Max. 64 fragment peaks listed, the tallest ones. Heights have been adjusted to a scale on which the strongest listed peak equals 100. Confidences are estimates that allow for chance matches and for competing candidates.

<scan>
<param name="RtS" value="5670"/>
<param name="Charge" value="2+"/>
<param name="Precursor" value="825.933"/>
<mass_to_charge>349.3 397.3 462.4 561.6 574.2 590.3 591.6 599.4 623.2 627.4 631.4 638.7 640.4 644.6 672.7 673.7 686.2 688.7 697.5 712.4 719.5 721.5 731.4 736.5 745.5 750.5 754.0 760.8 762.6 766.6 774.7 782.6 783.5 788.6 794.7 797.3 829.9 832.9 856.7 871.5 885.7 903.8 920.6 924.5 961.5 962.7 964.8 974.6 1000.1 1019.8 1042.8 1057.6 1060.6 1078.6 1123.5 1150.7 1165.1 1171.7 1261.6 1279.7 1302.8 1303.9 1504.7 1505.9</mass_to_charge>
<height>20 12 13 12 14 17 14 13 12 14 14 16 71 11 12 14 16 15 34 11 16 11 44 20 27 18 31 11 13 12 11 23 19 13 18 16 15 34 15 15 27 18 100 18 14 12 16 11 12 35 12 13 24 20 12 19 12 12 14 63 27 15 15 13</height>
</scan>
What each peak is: 349.3 = y(3); 462.4 = y(4); 561.6 = y(5); 631.4 = y(6)-NH3 or y(12)-H2O 2+; 640.4 = y(12) 2+; 697.5 = y(13) 2+; 731.4 = b(6); 754.0 = y(14) 2+; 762.6 = y(7); 871.5 = b(8)-H2O; 920.6 = y(9); 1019.8 = y(10); 1171.7 = b(11)-H2O; 1279.7 = y(12); 1302.8 = b(12); 1303.9 = b(12) isotope; 1504.7 = b(14); 1505.9 = b(14) isotope
ID: [Carbamyl]-TLNPYVTGNSVIAMK
Certainty: strong
Matched intensity: 43% | Order not fixed by the main ion series: P4-Y5, T7-G8, N9-S10, A13-M14

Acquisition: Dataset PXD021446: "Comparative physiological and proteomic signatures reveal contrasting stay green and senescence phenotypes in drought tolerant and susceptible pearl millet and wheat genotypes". The study's record names Triticum aestivum and [Pennisetum] glaucum subsp. monodii. Sample conditions: extract: total protein, SDS-PAGE pre-fractionated, in-gel tryptic digest. Protease: trypsin. These are CID spectra acquired on LTQ Orbitrap Elite. Fragment m/z values are accurate only to about 0.5.